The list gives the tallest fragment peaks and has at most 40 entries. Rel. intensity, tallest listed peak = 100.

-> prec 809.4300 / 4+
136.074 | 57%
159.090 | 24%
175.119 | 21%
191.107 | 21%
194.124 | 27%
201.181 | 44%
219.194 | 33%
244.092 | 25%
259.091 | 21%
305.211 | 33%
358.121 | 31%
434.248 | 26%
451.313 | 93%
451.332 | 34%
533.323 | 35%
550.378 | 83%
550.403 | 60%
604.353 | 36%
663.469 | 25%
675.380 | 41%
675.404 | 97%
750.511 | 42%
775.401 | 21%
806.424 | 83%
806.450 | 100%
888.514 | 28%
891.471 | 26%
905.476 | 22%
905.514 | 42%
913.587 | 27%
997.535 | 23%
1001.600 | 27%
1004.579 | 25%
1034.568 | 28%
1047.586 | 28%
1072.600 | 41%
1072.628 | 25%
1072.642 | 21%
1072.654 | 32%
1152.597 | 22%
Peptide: (+304.21)-EVAAMVQNEGFWNELEAVYSIVK(+304.21) 0.90
PTMs: an iTRAQ 8-plex tag on the N-terminus and an iTRAQ 8-plex tag on K23
Formula: C133[13C]14H228N34[15N]2O43S
Explained intensity: 47%
Measured neutral mass: 3233.691 Da
Fragment matches:
136.074 | 57% = imm(Y)
159.090 | 24% = imm(W)
175.119 | 21% = n/a
191.107 | 21% = n/a
194.124 | 27% = n/a
201.181 | 44% = n/a
219.194 | 33% = n/a
244.092 | 25% = NE internal
259.091 | 21% = n/a
305.211 | 33% = intact tag
358.121 | 31% = n/a
434.248 | 26% = b1
451.313 | 93% = y1
451.332 | 34% = n/a
533.323 | 35% = b2
550.378 | 83% = y2
550.403 | 60% = n/a
604.353 | 36% = b3
663.469 | 25% = y3
675.380 | 41% = n/a
675.404 | 97% = b4
750.511 | 42% = y4
775.401 | 21% = n/a
806.424 | 83% = n/a
806.450 | 100% = b5
888.514 | 28% = n/a
891.471 | 26% = n/a
905.476 | 22% = n/a
905.514 | 42% = b6
913.587 | 27% = n/a
997.535 | 23% = n/a
1001.600 | 27% = n/a
1004.579 | 25% = n/a
1034.568 | 28% = n/a
1047.586 | 28% = n/a
1072.600 | 41% = n/a
1072.628 | 25% = n/a
1072.642 | 21% = n/a
1072.654 | 32% = n/a
1152.597 | 22% = n/a

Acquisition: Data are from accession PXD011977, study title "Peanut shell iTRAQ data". Sample organism: Arachis hypogaea. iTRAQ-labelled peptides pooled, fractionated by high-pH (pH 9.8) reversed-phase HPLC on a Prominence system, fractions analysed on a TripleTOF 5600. Sample conditions: run type: fraction series; material: shell; extract: high-pH reversed-phase peptide fraction; itraq channels: mixed treatment conditions. Proteolysis: trypsin. Mass spectrometer used: TripleTOF 5600.